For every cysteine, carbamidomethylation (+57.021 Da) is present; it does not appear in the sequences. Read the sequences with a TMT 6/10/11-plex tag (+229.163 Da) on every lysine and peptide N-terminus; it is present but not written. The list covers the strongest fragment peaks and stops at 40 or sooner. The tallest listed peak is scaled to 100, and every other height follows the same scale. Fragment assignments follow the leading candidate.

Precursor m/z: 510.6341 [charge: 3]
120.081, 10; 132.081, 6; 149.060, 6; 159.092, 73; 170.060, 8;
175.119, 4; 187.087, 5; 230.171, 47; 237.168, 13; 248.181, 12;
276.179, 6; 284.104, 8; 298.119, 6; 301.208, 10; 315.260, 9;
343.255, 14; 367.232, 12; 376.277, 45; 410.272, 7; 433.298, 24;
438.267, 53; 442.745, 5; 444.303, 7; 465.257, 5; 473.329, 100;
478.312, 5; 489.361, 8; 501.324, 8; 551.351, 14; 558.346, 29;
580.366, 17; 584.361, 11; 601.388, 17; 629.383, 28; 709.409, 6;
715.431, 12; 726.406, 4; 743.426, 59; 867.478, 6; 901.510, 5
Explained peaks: y2 at 473.329 | immonium W at 159.092 | b6 at 743.426 | intact tag at 230.171 | y1 at 376.277 | b4 at 558.346 | b5 at 629.383 | y3 at 601.388 | b1 at 343.255 | y2++ at 237.168 | a6 at 715.431 | y3-NH3 at 584.361 | a1 at 315.260 | b3 at 501.324 | b2 at 444.303 | y5-NH3++ at 442.745 | y5 at 901.510 | b6-NH3 at 726.406
Plausible peptides:
* LTGGANWQPK (99%)
Formula: C64[13C]8H114N16[15N]2O18; Monoisotopic mass: 1528.8768 Da; Error: +2.4 ppm; Share of listed intensity explained: 67%; Bond coverage: 9 of 9; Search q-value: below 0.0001; Species: Mus musculus; Measured neutral mass: 1528.880 Da
Likely co-fragmented peptide: AHILSAEFGK (3+), giving y2 at 433.298 | b2 at 438.267 | b3 at 551.351 | y3 at 580.366 | y4 at 709.409 | y6 at 867.478

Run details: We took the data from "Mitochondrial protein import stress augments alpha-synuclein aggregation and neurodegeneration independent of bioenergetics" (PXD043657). Biological source: Mus musculus. Experimental condition: material: spinal cord, Triton X-100 insoluble fraction; extract: 0.5% Triton X-100 insoluble fraction. Enzymatic digestion was performed using trypsin. The data come from Orbitrap Fusion Lumos.